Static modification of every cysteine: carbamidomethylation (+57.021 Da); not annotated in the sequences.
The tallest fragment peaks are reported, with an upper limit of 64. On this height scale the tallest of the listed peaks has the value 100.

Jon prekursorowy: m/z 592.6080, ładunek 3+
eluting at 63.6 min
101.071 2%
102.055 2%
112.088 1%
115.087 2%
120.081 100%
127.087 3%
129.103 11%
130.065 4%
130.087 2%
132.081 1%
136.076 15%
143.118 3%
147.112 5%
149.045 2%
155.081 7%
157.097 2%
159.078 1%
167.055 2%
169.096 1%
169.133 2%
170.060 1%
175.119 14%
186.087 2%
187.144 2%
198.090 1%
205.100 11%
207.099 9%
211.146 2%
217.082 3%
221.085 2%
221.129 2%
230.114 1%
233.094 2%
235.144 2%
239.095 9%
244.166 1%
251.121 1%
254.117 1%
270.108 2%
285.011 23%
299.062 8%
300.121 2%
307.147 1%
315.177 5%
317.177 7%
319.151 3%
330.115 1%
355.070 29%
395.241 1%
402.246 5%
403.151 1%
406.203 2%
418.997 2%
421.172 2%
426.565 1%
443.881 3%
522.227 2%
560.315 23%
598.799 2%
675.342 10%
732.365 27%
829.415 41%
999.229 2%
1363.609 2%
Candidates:
  MTDTFGFFPGDGTGVAR: highly likely
Modifications: none
Theoretical neutral mass: 1774.7985 Da
Matched intensity: 61%
Bond coverage: 7 of 16
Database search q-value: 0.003
Precursor neutral mass: 1774.802 Da
Stretches of unproven order: M1-T2, D3-F8, G12-T13, G14-A16
What each peak is:
* 112.09 = R-NH3 immonium
* 120.08 = F immonium
* 127.09 = internal PG-CO
* 129.10 = internal GV-CO
* 155.08 = internal PG
* 157.10 = internal GV
* 159.08 = internal GT
* 175.12 = y1
* 205.10 = a2
* 217.08 = internal TD
* 233.09 = b2
* 270.11 = internal PGD
* 330.12 = b3-H2O
* 402.25 = y4
* 406.20 = y9-H2O++
* 421.17 = internal DTFG
* 560.32 = y6
* 675.34 = y7
* 732.37 = y8
* 829.42 = y9

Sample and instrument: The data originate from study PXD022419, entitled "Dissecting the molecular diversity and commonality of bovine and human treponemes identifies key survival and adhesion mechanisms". Experimental condition: material: cell pellet. Cleaved with trypsin. Analysis was carried out on Q Exactive.